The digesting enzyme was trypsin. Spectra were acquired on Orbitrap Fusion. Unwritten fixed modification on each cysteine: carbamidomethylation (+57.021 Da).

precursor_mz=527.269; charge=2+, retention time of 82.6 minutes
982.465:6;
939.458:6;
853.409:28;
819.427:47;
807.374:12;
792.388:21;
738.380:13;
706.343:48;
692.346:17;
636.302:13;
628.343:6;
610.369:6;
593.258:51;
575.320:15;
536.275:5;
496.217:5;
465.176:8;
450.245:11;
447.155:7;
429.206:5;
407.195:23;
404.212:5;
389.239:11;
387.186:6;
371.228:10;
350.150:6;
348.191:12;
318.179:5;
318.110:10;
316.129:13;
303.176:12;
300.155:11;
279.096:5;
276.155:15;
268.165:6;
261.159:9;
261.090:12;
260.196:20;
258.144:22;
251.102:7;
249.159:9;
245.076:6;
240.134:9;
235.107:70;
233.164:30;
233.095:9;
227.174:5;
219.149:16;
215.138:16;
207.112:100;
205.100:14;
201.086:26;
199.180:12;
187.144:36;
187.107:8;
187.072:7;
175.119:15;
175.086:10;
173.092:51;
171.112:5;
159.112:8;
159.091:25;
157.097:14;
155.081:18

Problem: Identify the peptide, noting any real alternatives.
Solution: AYLLGEMEK (99%)

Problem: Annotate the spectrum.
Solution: 207.112 a2; 235.107 b2; 593.258 y5; 706.343 y6; 819.427 y7; 407.195 y3; 258.144 y2-H2O; 276.155 y2; 348.191 b3; 300.155 internal LGE; 318.110 internal GEM; 447.155 internal GEME
Probably co-isolated: AEDYWELK [z=2] - 201.086 b2; 260.196 y2; 389.239 y3; 575.320 y4; 738.380 y5; 853.409 y6